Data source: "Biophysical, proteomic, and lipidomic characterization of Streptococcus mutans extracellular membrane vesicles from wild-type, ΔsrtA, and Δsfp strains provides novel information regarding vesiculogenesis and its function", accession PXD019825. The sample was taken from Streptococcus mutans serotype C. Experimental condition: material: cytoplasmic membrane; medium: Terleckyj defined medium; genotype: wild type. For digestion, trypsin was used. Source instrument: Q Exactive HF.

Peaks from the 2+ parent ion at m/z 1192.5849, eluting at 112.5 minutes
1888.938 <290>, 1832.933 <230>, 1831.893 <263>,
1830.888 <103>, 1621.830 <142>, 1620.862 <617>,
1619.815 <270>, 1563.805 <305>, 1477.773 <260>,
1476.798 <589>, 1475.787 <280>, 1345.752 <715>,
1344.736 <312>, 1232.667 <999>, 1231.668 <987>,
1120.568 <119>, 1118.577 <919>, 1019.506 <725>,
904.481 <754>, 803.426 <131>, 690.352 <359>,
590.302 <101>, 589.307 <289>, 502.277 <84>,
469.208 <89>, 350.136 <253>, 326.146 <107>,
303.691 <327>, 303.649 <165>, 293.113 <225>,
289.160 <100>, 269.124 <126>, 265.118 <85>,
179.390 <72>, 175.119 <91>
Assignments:
175.119 y1 +R
289.160 y2 +N
502.277 y4 +NV
589.307 y5 +S
690.352 y6 +T
803.426 y7 +L
904.481 y8 +T
1019.506 y9 +D
1118.577 y10 +V
1231.668 y11 +I
1344.736 y12 +I
1475.787 y13 +M
1619.815 y15 +GS
293.113 b2 +YE
350.136 b3 +G
265.118 a2
269.124 GPN internal
326.146 GPNG internal
1232.667 y11 iso1
Proposed sequence: YEGFGPNGSMIIVDTLTSNVNR - 0.99
PTMs: none; Chemical formula: C103H162N28O35S; Precursor mass error: +3.1 ppm; Share of listed intensity explained: 62%; Bond coverage: 15 of 21; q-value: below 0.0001; Organism: Streptococcus mutans; Neutral mass: 2383.155 Da; Order not fixed by the main ion series: Y1-E2, F4-N7, G8-S9, N19-V20